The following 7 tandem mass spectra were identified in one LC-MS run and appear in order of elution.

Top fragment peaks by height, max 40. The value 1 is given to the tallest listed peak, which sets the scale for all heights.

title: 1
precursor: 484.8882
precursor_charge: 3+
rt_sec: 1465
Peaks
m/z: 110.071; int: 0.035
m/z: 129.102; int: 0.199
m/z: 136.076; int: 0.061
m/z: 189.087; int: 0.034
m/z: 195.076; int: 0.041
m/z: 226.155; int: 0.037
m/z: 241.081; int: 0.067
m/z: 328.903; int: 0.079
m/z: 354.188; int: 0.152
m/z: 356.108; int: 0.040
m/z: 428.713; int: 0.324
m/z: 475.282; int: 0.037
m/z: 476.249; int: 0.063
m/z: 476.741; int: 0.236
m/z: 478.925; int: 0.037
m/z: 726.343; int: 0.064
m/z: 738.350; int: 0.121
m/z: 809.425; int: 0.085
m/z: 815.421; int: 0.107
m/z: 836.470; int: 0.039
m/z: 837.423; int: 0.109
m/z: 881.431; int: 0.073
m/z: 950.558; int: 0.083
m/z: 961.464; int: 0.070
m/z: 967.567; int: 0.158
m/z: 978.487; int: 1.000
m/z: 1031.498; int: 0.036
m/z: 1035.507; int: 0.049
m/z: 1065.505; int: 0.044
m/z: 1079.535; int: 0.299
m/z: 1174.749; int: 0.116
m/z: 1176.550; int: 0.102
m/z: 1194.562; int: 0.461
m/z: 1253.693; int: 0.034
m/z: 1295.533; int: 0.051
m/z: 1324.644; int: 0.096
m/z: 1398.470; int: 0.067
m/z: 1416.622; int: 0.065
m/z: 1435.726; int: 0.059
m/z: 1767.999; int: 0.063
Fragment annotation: {"imm H": 110.071, "imm Y": 136.076, "b2-H2O": 241.081, "b3-H2O": 356.108, "y6": 881.431, "y7-NH3": 961.464, "y7": 978.487, "y8": 1079.535, "y9-H2O": 1176.550, "y9": 1194.562}
Best match: EEDTPSYHRRY, probability 0.90
Monoisotopic mass: 1451.6430 Da
Explained intensity: 45%
Backbone bonds with an ion: 4 of 10
Source protein: Protein EFR3 homolog A (EFR3A, Q14156)
Protein positions: 130-140
Observed mass: 1451.643 Da

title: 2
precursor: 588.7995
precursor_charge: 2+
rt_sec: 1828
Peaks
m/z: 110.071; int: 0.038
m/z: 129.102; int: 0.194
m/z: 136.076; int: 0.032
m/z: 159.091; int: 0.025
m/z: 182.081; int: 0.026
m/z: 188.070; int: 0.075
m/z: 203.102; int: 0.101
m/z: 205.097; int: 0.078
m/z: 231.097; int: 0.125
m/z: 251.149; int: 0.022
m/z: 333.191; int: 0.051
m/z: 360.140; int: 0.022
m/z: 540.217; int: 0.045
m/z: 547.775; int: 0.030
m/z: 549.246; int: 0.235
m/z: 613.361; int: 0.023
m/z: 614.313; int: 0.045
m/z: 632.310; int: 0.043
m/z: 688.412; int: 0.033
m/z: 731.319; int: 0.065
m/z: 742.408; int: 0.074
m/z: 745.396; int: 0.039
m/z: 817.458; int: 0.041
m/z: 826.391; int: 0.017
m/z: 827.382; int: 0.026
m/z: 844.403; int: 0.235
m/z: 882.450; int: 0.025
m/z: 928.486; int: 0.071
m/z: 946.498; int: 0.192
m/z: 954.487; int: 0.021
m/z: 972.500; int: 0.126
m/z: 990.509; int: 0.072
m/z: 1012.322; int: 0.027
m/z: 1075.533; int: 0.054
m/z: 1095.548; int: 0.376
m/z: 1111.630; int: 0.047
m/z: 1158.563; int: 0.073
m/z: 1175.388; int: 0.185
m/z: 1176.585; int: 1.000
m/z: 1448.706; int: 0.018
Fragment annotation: {"imm W": 159.091, "a2": 203.102, "y1": 205.097, "b2": 231.097, "y2": 333.191, "b3": 360.140, "y5": 688.412, "b6": 731.319, "y6": 817.458, "b7-H2O": 826.391, "b7-NH3": 827.382, "b7": 844.403, "y7-H2O": 928.486, "y7": 946.498, "b8-H2O": 954.487, "b8": 972.500, "y8": 1075.533, "p": 1176.585}
Best match: TEEEKNIKW, probability 0.99
Monoisotopic mass: 1175.5823 Da
Explained intensity: 57%
Backbone bonds with an ion: 7 of 8
Source protein: Elongation factor Tu, mitochondrial (TUFM, P49411)
Protein positions: 446-454
Observed mass: 1175.584 Da

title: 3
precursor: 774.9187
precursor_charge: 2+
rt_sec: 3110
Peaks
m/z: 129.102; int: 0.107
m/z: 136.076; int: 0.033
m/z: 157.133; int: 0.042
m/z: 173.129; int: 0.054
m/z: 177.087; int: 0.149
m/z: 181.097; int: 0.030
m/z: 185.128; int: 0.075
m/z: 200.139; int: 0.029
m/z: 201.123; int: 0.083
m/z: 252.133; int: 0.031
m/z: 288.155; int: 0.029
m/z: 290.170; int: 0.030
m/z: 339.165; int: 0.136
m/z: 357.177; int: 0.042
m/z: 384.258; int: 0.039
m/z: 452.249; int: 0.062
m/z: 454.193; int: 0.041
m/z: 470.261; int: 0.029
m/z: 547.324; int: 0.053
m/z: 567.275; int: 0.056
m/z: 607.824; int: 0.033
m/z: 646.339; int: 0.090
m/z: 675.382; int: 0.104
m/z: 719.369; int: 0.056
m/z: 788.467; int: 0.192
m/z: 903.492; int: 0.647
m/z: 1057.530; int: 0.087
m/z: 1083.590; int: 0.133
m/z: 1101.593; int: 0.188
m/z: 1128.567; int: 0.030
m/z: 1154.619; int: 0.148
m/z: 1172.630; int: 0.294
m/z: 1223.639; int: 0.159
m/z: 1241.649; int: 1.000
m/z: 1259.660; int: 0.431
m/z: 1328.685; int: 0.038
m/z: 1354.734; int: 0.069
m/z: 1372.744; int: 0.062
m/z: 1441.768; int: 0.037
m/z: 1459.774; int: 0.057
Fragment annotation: {"imm Y": 136.076, "a2": 157.133, "internal-SI-CO": 173.129, "y2": 177.087, "b2": 185.128, "internal-AK": 200.139, "internal-SI": 201.123, "internal-SIS": 288.155, "y3": 290.170, "internal-QLD": 357.177, "b4": 384.258, "b8^2": 452.249, "internal-PTASI": 470.261, "b5": 547.324, "y7": 646.339, "b6": 675.382, "b7": 788.467, "b8": 903.492, "b10-H2O": 1083.590, "b10": 1101.593, "b11-H2O": 1154.619, "b11": 1172.630, "b12-H2O": 1241.649, "b12": 1259.660, "b13-H2O": 1354.734, "b13": 1372.744, "b14-H2O": 1441.768, "b14": 1459.774}
Best match: IAAKYQLDPTASISA, probability 0.99
Monoisotopic mass: 1547.8195 Da
Explained intensity: 84%
Backbone bonds with an ion: 11 of 14
Source protein: Non-selective voltage-gated ion channel VDAC2 (VDAC2, P45880)
Protein positions: 232-246
Observed mass: 1547.823 Da

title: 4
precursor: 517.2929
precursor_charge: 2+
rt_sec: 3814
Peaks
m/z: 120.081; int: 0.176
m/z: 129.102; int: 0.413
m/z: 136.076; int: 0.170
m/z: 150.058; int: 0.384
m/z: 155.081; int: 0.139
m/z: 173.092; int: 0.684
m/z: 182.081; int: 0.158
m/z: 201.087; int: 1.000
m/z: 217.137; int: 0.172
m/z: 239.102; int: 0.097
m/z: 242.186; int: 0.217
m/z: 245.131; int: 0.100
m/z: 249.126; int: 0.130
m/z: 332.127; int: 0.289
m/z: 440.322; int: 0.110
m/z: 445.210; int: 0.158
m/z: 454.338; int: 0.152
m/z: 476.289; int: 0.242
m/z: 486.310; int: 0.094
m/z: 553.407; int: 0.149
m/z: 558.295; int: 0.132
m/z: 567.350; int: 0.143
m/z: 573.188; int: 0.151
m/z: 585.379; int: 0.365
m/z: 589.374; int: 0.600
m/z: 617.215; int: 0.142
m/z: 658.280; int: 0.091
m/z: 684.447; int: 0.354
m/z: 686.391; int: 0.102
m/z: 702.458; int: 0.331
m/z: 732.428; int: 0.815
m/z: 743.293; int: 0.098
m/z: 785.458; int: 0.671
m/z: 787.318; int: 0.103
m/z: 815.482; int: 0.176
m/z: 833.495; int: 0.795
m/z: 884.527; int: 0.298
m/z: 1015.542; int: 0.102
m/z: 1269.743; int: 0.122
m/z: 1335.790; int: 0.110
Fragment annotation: {"y1": 150.058, "a2": 173.092, "b2": 201.087, "internal-MI-CO": 217.137, "internal-LK": 242.186, "internal-MI": 245.131, "y2": 249.126, "b3": 332.127, "internal-LKVV": 440.322, "b4": 445.210, "internal-ILKV": 454.338, "y4": 476.289, "internal-MILK": 486.310, "b5": 558.295, "y5": 589.374, "b6": 686.391, "y6": 702.458, "b7": 785.458, "y7": 833.495, "b8": 884.527}
Best match: AEMILKVVM, probability 0.99
Monoisotopic mass: 1032.5712 Da
Explained intensity: 62%
Backbone bonds with an ion: 7 of 8
Source protein: Vacuolar protein sorting-associated protein 53 homolog (VPS53, Q5VIR6)
Protein positions: 736-744
Observed mass: 1032.571 Da

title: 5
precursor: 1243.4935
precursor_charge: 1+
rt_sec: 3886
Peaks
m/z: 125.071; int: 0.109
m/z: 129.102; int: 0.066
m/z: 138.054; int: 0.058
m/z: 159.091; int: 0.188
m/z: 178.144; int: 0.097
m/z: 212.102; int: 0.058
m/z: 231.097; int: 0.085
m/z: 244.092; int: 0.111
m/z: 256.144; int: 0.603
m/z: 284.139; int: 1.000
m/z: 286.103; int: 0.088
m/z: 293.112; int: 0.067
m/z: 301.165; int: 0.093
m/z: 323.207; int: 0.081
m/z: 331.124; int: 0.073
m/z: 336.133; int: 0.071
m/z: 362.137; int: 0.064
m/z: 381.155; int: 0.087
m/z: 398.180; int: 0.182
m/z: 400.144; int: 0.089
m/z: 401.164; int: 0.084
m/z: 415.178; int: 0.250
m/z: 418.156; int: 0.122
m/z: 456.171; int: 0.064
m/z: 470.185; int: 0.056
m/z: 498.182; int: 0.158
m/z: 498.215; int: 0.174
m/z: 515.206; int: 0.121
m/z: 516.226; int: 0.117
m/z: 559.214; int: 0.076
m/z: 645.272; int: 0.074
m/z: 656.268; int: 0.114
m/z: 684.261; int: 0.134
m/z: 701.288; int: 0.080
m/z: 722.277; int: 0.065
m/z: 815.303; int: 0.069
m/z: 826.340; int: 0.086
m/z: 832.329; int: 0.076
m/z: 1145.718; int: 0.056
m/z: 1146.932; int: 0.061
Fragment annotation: {"imm W": 159.091, "y2-H2O": 293.112, "b4": 418.156, "b5-NH3": 498.182, "b5": 515.206, "b6-NH3": 684.261, "b6": 701.288, "b7-NH3": 815.303, "y6": 826.340, "b7": 832.329}
Best match: SSENPWMTEY, probability 0.90
Monoisotopic mass: 1242.4863 Da
Explained intensity: 21%
Backbone bonds with an ion: 4 of 9
Source protein: Centriole, cilia and spindle-associated protein (CCSAP, Q6IQ19)
Protein positions: 253-262
Observed mass: 1242.486 Da

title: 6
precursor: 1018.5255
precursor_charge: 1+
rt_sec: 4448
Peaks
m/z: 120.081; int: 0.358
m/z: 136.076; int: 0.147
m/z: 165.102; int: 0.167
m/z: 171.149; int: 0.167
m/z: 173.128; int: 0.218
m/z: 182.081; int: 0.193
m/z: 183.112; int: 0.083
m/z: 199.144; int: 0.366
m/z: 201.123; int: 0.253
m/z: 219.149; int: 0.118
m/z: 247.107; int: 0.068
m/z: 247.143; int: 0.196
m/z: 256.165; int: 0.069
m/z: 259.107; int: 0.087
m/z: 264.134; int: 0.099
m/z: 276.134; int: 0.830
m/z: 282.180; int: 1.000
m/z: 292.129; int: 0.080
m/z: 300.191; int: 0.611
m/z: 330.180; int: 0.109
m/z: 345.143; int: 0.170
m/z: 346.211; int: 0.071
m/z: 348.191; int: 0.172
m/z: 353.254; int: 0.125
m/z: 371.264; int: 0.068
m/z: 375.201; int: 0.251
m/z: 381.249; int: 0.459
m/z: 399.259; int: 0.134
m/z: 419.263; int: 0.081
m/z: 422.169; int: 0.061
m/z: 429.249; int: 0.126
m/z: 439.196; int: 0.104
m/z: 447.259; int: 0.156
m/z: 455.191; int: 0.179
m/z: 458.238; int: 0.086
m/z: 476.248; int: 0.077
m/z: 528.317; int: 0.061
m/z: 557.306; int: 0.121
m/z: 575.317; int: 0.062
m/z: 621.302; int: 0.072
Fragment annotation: {"imm F": 120.081, "imm Y": 136.076, "a2": 171.149, "y1": 182.081, "b2": 199.144, "b3": 300.191, "internal-TVF-H2O": 330.180, "y2": 345.143, "internal-TVF": 348.191, "a4": 371.264, "internal-VFQ": 375.201, "b4-H2O": 381.249, "b4": 399.259, "internal-FQY": 439.196, "internal-VTVF": 447.259, "y3-H2O": 455.191, "internal-TVFQ": 476.248, "b5-H2O": 528.317}
Best match: VVTVFQYY, probability 0.98
Monoisotopic mass: 1017.5171 Da
Explained intensity: 48%
Backbone bonds with an ion: 5 of 7
Source protein: Rho family-interacting cell polarization regulator 2 (RIPOR2, Q9Y4F9)
Protein positions: 881-888
Observed mass: 1017.518 Da

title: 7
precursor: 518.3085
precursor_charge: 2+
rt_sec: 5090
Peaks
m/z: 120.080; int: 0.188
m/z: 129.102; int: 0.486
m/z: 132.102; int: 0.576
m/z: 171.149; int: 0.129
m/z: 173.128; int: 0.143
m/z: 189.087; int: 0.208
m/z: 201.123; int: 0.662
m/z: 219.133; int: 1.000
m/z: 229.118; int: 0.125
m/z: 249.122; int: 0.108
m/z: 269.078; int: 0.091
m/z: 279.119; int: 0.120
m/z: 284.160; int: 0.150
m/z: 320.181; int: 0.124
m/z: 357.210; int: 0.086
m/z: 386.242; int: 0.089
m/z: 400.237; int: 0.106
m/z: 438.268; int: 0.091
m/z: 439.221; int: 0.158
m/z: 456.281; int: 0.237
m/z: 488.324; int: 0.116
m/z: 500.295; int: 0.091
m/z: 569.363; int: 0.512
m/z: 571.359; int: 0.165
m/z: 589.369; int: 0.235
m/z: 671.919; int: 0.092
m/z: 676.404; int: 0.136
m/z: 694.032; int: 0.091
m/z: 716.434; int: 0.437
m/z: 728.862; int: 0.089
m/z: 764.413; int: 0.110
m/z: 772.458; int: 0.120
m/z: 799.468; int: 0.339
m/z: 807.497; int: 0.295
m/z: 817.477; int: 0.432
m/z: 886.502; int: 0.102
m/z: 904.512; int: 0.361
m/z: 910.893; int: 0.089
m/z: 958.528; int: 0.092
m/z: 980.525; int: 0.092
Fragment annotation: {"imm F": 120.080, "y1": 132.102, "internal-TS": 189.087, "a2": 201.123, "y2": 219.133, "b2": 229.118, "internal-FT": 249.122, "y3": 320.181, "b3": 357.210, "b7-H2O^2": 400.237, "b4-H2O": 438.268, "b4": 456.281, "internal-KVLF": 488.324, "b5": 569.363, "b6": 716.434, "b7-H2O": 799.468, "y7": 807.497, "b7": 817.477, "b8-H2O": 886.502, "b8": 904.512}
Best match: DLKVLFTSL, probability 0.99
Monoisotopic mass: 1034.6012 Da
Explained intensity: 69%
Backbone bonds with an ion: 7 of 8
Source protein: Nesprin-1 (SYNE1, Q8NF91)
Protein positions: 6492-6500
Observed mass: 1034.602 Da

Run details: Species of origin: Homo sapiens. The study asks whether proteasome-catalyzed peptide cis-splicing generates HLA class I-bound HIV-1 epitopes on infected cells. HLA-I peptides were immunoprecipitated from HIV-1-infected and uninfected human cell lines (C8166 T cells and CD4.221 single HLA allele transfectants) and sequenced de novo by LC-MS/MS to find spliced viral peptides. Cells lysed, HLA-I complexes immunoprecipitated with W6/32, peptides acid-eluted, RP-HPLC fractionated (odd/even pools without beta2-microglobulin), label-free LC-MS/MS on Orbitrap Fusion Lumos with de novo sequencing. Sample conditions: strain: C8166; material: T cell line cells; treatment: uninfected; extract: HLA class I-bound peptides (W6/32 immunoprecipitation). Protease digestion: not performed. Spectrometer: Orbitrap Fusion Lumos.